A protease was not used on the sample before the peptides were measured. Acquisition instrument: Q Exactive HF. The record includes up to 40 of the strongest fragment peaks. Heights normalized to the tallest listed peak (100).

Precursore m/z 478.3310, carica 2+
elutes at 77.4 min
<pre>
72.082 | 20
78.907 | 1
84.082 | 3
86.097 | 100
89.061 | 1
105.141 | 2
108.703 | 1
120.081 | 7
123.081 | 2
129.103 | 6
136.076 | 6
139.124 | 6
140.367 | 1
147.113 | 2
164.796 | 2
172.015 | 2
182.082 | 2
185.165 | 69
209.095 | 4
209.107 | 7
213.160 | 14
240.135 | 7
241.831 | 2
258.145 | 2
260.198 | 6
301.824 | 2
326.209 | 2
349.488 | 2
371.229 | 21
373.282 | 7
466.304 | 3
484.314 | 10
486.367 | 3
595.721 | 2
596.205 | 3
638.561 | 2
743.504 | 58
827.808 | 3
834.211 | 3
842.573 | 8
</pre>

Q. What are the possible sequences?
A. IVGTVLIIK
Probability: 99%
Other candidates: -

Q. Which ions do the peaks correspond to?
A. [(72.082, "imm. V"), (84.082, "imm. K-NH3"), (86.097, "imm. L/I"), (129.103, "y1-H2O"), (147.113, "y1"), (185.165, "a2"), (213.160, "b2"), (240.135, "internal-VGT-H2O"), (258.145, "internal-VGT"), (260.198, "y2"), (371.229, "b4"), (373.282, "y3"), (486.367, "y4"), (743.504, "y7"), (842.573, "y8")]

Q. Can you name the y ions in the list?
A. y1, y2, y3, y4, y7 and y8.